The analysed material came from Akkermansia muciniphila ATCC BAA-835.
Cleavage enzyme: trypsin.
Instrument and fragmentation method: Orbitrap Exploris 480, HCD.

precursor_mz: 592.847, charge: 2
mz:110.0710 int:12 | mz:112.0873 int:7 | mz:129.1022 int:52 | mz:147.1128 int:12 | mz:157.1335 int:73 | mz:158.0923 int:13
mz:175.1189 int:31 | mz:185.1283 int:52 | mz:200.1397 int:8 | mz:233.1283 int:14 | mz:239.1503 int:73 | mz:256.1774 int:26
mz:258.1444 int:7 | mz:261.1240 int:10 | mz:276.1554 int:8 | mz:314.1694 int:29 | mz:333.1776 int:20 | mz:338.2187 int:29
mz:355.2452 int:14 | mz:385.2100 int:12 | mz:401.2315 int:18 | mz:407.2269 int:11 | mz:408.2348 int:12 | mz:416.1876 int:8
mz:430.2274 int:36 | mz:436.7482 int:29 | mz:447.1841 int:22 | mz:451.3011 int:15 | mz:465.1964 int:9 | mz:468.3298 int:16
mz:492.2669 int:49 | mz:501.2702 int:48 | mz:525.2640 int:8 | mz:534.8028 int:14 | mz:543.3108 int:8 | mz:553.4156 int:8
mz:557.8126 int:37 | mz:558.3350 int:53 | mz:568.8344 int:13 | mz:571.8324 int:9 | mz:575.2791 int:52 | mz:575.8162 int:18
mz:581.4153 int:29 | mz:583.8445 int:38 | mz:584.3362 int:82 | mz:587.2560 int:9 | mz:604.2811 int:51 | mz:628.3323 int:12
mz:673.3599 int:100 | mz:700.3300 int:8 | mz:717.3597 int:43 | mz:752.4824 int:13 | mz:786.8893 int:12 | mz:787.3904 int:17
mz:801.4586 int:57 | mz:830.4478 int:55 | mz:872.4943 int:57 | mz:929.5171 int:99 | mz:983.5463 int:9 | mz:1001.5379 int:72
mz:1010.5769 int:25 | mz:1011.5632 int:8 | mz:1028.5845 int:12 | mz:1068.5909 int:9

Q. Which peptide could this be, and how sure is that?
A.
1) VRVIIGNNGSR (0.99)

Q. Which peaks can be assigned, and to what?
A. 112.0873 is imm(R-NH3) | 158.0923 is y1-NH3 | 175.1189 is y1 | 239.1503 is b2-NH3 | 256.1774 is b2 | 338.2187 is b3-NH3 | 355.2452 is b3 | 416.1876 is y4-NH3 | 451.3011 is b4-NH3 | 468.3298 is b4 | 534.8028 is y10-NH3++ | 543.3108 is y10++ | 553.4156 is a5 | 581.4153 is b5 | 583.8445 is precursor-H2O++ | 584.3362 is precursor-NH3++ | 587.2560 is y6-NH3 | 604.2811 is y6 | 717.3597 is y7 | 752.4824 is b7 | 830.4478 is y8 | 929.5171 is y9 | 1010.5769 is b10 | 1068.5909 is y10-NH3
Probably mixed in: AIEAKDGAALRA [z=2] - 185.1283 is b2 | 314.1694 is b3 | 385.2100 is b4 | 558.3350 is y6 | 628.3323 is b6 | 673.3599 is y7 | 801.4586 is y8 | 872.4943 is y9 | 1001.5379 is y10